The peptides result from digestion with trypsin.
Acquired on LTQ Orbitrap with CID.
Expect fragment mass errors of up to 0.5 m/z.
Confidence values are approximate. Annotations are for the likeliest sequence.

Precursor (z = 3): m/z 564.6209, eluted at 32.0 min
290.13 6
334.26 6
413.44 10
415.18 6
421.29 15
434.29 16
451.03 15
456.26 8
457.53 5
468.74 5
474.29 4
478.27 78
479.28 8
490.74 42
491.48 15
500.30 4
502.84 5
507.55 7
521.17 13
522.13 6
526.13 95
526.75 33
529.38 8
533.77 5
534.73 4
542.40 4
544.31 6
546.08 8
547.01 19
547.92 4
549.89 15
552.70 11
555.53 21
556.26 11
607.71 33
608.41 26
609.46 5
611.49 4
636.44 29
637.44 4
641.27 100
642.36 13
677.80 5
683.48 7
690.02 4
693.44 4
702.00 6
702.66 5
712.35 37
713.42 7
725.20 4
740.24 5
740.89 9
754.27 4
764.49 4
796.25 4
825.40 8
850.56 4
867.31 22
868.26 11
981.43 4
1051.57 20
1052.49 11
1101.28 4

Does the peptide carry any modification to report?
Nope.

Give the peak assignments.
641.27 is y5 | 526.13 is b11++ | 478.27 is y4 | 490.74 is b10++ | 712.35 is y6 | 607.71 is b12++ | 636.44 is b13++ or b6-H2O | 1051.57 is b11 | 434.29 is b9++ | 421.29 is y3 | 642.36 is y5 iso1 | 1052.49 is b11 iso1 | 413.44 is y7++ | 825.40 is y7 | 456.26 is b4 | 479.28 is y4 iso1 | 713.42 is y6 iso1 | 683.48 is y13++ | 702.00 is b14++ | 290.13 is y2

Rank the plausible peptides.
IVNEPTAAAIAYGMDR
Chance of being right: 0.99

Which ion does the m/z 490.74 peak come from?
The ion at m/z 490.74 is b10++, corresponding to the first 10 residues (IVNEPTAAAI), charge 2+.

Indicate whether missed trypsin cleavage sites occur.
No.